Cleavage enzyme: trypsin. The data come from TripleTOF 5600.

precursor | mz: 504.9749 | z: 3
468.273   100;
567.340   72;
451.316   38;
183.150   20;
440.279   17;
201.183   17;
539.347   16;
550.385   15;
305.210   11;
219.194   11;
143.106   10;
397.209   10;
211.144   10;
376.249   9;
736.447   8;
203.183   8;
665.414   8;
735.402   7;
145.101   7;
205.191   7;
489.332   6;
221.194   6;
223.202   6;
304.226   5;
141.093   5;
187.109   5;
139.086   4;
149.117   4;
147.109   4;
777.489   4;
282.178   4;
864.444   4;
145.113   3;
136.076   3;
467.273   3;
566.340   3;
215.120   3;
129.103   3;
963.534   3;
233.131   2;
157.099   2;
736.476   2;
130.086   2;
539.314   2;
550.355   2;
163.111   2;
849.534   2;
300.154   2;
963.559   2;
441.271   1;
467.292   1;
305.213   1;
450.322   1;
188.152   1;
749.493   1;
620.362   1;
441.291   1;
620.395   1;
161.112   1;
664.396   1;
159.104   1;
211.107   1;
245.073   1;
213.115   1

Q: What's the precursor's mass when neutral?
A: The expression (m/z − 1.00728) × 3 evaluates to 1511.903 Da.

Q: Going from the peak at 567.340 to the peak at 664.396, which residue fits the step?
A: The interval measures 97.056 and matches proline (P), residue mass 97.053.

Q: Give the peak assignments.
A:
* 451.316 = y1+ +K[+304.2054]
* 550.385 = y2+ +V
* 665.414 = y3+ +D
* 736.447 = y4+ +A
* 849.534 = y5+ +L
* 468.273 = b1+ +[+304.2054]-Y
* 567.340 = b2+ +V
* 664.396 = b3+ +P
* 777.489 = b4+ +L
* 963.534 = b6+ +AD
* 440.279 = a1+
* 539.347 = a2+
* 183.150 = int(PL-CO)
* 211.144 = int(PL)
* 282.178 = int(PLA)
* 300.154 = int(LAD)
* 397.209 = int(PLAD)
* 136.076 = immonium Y
* 305.213 = intact tag

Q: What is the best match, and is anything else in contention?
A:
#1 [+304.2054]-YVPLADVK[+304.2054] (confident, 99%)

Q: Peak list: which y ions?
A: y1, y2, y3, y4 and y5.

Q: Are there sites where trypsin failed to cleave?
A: No missed cleavages.

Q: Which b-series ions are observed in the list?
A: b1, b2, b3, b4 and b6.